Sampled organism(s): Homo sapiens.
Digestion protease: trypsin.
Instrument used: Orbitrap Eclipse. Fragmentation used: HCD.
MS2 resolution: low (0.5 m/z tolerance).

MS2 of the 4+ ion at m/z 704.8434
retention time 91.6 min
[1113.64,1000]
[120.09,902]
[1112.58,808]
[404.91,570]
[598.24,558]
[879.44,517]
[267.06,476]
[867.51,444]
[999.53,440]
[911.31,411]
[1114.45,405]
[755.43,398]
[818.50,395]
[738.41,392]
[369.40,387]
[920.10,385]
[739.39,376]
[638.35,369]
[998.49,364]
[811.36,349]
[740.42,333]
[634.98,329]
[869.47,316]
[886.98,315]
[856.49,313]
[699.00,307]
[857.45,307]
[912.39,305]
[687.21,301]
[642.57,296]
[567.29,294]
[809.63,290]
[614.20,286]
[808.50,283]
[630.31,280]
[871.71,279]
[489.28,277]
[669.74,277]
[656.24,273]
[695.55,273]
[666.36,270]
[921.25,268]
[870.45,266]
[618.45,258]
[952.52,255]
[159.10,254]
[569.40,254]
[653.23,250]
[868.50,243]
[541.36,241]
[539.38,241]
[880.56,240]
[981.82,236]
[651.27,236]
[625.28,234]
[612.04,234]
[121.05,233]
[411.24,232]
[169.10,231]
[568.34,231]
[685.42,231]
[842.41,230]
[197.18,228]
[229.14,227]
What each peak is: 818.50 y6 | 669.74 b14 2+ | 197.18 b2-H2O | 811.36 b9 or b17 2+ | 120.09 immonium F
Best candidate: DVQLSGPGGQAQAEAPDLYTYFTM(ox)LK
Confidence: 0.60
Alternatives: none found
Observed mass: 2815.344 Da